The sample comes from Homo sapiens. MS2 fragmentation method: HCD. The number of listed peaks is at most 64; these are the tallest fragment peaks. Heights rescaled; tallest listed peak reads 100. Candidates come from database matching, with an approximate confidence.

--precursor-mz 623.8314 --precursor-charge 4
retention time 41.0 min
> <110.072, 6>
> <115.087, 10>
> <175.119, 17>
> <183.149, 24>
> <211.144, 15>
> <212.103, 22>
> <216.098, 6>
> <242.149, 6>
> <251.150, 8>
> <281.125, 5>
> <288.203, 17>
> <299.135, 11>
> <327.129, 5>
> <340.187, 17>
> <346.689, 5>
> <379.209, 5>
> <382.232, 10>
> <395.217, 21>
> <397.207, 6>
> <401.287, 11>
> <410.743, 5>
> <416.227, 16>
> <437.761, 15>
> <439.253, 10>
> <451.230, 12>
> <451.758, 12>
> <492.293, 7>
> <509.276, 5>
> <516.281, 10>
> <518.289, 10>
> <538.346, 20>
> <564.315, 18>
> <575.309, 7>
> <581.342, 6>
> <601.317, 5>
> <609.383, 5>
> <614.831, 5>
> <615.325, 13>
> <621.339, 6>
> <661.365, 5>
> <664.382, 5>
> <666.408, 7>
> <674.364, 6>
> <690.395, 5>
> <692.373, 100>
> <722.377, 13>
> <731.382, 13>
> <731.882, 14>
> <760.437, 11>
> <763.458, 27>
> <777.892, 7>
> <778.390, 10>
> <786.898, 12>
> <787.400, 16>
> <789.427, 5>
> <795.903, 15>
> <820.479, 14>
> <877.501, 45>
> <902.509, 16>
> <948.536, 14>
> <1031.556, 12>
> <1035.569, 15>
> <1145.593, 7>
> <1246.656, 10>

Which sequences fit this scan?
AELHLQPLEGGTPNSAGGPGAHILR
Estimated confidence: 99%
Runners-up: n/a

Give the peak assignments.
175.119 y_1 | 288.203 y_2 | 401.287 y_3 | 538.346 y_4 | 609.383 y_5 | 666.408 y_6 | 763.458 y_7 | 382.232 y_7 2+ | 820.479 y_8 | 410.743 y_8 2+ | 877.501 y_9 | 439.253 y_9 2+ | 948.536 y_10 | 1035.569 y_11 | 518.289 y_11 2+ | 575.309 y_12 2+ | 416.227 y_13 3+ | 674.364 y_14 2+ | 731.382 y_16 2+ | 795.903 y_17 2+ | 451.230 b_4 | 564.315 b_5 | 692.373 b_6 | 346.689 b_6 2+ | 789.427 b_7 | 395.217 b_7 2+ | 902.509 b_8 | 451.758 b_8 2+ | 1031.556 b_9 | 516.281 b_9 2+ | 1145.593 b_11 | 615.325 y_13-NH3 2+ | 722.377 y_16-H2O 2+ | 786.898 y_17-H2O 2+ | 664.382 a_6 | 1246.656 prec 2+ | 183.149 PL-CO internal | 211.144 PL internal | 212.103 PN internal | 216.098 GGT internal | 242.149 LQ internal | 251.150 LH internal | 281.125 PNS-H2O internal | 299.135 PNS internal | 340.187 PLE internal | 379.209 HLQ internal | 397.207 PLEG internal | 492.293 LHLQ internal | 110.072 H immonium | 731.882 y_16 2+ isotope | 787.400 y_17-H2O 2+ isotope

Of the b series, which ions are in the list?
b4, b5, b6, b7, b8, b9 and b11.

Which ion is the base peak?
Peak at m/z 692.373, assigned b_6: the first 6 residues (AELHLQ), charge 1+.

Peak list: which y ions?
y1, y2, y3, y4, y5, y6, y7, y8, y9, y10, y11, y12, y13, y14, y16 and y17.